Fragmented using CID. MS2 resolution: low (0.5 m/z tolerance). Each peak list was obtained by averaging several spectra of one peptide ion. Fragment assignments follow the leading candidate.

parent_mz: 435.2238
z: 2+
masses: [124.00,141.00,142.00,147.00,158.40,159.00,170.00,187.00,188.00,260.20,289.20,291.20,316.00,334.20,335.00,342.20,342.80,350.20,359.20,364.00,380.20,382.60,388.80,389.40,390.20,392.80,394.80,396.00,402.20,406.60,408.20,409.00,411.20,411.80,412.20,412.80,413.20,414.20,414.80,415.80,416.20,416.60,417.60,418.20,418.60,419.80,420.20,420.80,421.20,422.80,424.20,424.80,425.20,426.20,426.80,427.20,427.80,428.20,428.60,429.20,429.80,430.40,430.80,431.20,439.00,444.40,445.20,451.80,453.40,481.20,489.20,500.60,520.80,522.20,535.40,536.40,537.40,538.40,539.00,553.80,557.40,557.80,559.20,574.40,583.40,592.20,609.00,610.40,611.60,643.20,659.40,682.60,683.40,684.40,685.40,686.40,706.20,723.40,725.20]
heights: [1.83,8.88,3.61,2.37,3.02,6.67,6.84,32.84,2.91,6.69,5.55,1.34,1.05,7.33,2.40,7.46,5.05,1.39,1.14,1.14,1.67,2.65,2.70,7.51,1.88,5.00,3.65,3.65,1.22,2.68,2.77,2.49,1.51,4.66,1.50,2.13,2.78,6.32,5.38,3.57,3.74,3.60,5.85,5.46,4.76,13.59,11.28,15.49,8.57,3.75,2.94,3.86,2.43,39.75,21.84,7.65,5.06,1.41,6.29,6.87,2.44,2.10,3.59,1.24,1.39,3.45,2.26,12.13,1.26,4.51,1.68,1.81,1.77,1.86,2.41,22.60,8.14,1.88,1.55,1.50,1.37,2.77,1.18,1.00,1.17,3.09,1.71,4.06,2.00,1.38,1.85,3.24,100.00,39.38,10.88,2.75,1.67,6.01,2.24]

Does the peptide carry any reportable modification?
No, nothing to report.

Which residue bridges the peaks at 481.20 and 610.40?
The observed gap, 129.20, agrees with the residue mass of glutamate (E), 129.04.

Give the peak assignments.
260.20 [y2 +LK], 389.40 [y3 +E], 536.40 [y4 +F], 683.40 [y5 +F], 187.00 [b2 +GE], 334.20 [b3 +F], 481.20 [b4 +F], 610.40 [b5 +E], 723.40 [b6 +L], 426.20 [prec-18^2+], 390.20 [y3 13C], 537.40 [y4 13C], 611.60 [b5 13C], 684.40 [y5 13C]

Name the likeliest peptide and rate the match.
GEFFELK
Probability: 99%

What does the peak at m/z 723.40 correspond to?
The m/z 723.40 peak is b6, meaning the first 6 residues (GEFFEL), charge 1+.

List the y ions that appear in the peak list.
y2, y3, y4 and y5.

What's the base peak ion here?
The peak at m/z 683.40 is y5: the last 5 residues (FFELK), charge 1+.

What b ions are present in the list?
b2, b3, b4, b5 and b6.